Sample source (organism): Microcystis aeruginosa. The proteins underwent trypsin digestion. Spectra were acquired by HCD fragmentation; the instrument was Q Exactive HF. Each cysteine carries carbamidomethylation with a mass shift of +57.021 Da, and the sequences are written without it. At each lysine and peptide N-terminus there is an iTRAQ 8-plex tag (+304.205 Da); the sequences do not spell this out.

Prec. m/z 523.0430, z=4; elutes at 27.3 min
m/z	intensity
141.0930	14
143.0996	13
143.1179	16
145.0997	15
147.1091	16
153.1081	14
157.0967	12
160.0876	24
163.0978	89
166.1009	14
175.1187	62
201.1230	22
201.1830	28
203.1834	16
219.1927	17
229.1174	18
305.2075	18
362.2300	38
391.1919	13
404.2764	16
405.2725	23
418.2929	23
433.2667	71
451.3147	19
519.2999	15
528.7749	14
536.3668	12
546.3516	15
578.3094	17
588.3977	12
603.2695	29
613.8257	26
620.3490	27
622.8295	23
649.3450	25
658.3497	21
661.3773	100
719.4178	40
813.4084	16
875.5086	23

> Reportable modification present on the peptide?
No, none.

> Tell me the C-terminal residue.
It is arginine (R).

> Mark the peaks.
ion	m/z
y1 +R	175.1187
y3 +SE	391.1919
y11^2	622.8295
y12^2 +A	658.3497
b1 +G	362.2300
b2 +A	433.2667
b3 +I	546.3516
b4 +D	661.3773
y5-H2O	603.2695
y7-H2O	813.4084
y9-H2O^2	528.7749
y10-H2O^2	578.3094
y11-H2O^2	613.8257
y12-H2O^2	649.3450
a2	405.2725
int. ID-CO	201.1230
int. ID	229.1174

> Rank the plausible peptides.
GAIDIAAVSRPLTESER [confident]